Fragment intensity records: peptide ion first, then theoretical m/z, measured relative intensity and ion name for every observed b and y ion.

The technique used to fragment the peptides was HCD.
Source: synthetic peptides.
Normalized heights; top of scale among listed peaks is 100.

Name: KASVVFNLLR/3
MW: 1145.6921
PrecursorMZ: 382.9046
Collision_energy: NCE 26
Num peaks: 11
175.119 21 y1
200.139 10 b2
287.171 3 b3
288.203 34 y2
386.240 71 b4
401.287 44 y3
485.308 75 b5
515.330 100 y4
632.377 11 b6
662.398 57 y5
746.420 8 b7

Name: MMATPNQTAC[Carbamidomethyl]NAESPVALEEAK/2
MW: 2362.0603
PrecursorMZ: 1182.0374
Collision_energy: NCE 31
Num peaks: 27
147.113 12 y1
218.150 25 y2
263.088 46 b2
334.125 42 b3
347.193 23 y3
435.173 26 b4
476.235 57 y4
532.226 4 b5
589.319 48 y5
646.269 8 b6
660.356 70 y6
774.327 10 b7
856.477 100 y8
875.375 7 b8
943.509 72 y9
946.412 4 b9
964.955 79 y18 2+
1015.478 20 y19 2+
1072.552 44 y10
1143.589 31 y11
1257.632 33 y12
1291.523 4 b12
1417.663 50 y13
1488.700 50 y14
1589.748 38 y15
1717.806 9 y16
1928.902 29 y18

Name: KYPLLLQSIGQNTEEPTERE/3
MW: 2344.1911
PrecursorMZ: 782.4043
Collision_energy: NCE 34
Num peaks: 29
148.060 7 y1
195.113 1 b3 2+
217.106 1 y3 2+
292.166 13 b2
304.162 13 y2
316.156 17 y5 2+
364.739 2 b6 2+
389.218 1 b3
428.768 1 b7 2+
433.204 7 y3
472.284 2 b8 2+
502.302 3 b4
534.252 10 y4
615.386 14 b5
631.305 100 y5
728.471 11 b6
760.347 38 y6
856.529 6 b7
889.390 27 y7
943.561 9 b8
990.437 18 y8
1056.645 4 b9
1104.480 16 y9
1113.667 3 b10
1232.539 2 y10
1241.725 3 b11
1289.560 11 y11
1402.645 1 y12
1489.677 1 y13

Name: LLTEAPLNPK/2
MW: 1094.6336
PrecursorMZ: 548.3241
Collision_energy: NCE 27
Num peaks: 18
147.113 5 y1
227.175 36 b2
244.166 20 y2
284.676 1 y5 2+
320.195 1 y6 2+
328.223 7 b3
358.208 6 y3
435.240 12 y8 2+
457.266 2 b4
471.293 1 y4
491.782 5 y9 2+
528.303 4 b5
568.345 39 y5
639.382 35 y6
768.425 19 y7
852.483 4 b8
869.473 100 y8
982.557 8 y9

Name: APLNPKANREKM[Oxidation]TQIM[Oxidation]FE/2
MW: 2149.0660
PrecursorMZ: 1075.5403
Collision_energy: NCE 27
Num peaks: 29
169.097 7 b2
282.181 5 b3
396.224 41 b4
442.164 17 y3
555.248 13 y4
621.372 12 b6
683.307 5 y5
692.409 10 b7
784.355 10 y6
798.420 44 b14 2+
806.452 5 b8
854.962 100 b15 2+
877.932 55 y14 2+
928.479 83 b16 2+
931.390 4 y7
934.953 30 y15 2+
962.553 7 b9
991.495 12 y16 2+
1002.014 82 b17 2+
1040.022 14 y17 2+
1059.485 9 y8
1091.596 13 b10
1219.691 19 b11
1366.726 8 b12
1458.672 4 y11
1467.774 6 b13
1529.709 5 y12
1595.832 7 b14
1754.856 7 y14

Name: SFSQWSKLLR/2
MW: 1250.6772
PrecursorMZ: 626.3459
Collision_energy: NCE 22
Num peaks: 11
175.119 24 y1
235.108 22 b2
288.203 7 y2
401.287 10 y3
465.780 11 y7 2+
509.296 100 y8 2+
616.414 30 y5
802.493 37 y6
930.552 13 y7
1017.584 32 y8
1077.573 11 b9

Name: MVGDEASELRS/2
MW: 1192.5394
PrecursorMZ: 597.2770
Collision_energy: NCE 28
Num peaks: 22
106.050 1 y1
231.116 33 b2
262.151 3 y2
288.138 4 b3
375.235 6 y3
396.198 1 y7 2+
403.165 5 b4
453.712 1 y8 2+
482.223 1 y9 2+
504.278 4 y4
531.757 7 y10 2+
532.207 1 b5
544.756 3 b10 2+
591.310 15 y5
603.244 2 b6
662.347 18 y6
791.389 14 y7
819.319 1 b8
906.416 7 y8
932.403 1 b9
963.438 100 y9
1062.506 11 y10

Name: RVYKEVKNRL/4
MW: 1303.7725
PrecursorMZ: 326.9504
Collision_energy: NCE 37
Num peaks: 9
256.177 100 b2
288.203 22 y2
402.246 87 y3
419.240 44 b3
530.341 67 y4
547.335 30 b4
629.409 32 y5
676.378 18 b5
758.452 38 y6

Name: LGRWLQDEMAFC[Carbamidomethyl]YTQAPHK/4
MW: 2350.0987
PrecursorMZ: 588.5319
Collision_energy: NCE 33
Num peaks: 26
147.113 47 y1
171.113 27 b2
191.116 31 y3 2+
284.172 24 y2
327.214 14 b3
377.722 17 b6 2+
381.224 93 y3
435.235 14 b7 2+
452.262 40 y4
499.756 16 b8 2+
502.735 28 y8 2+
513.293 20 b4
565.277 21 b9 2+
576.269 29 y9 2+
580.320 43 y5
600.795 25 b10 2+
611.787 21 y10 2+
626.377 43 b5
674.329 21 b11 2+
681.368 100 y6
754.436 25 b6
844.431 63 y7
869.463 25 b7
998.505 30 b8
1004.462 43 y8
1151.530 21 y9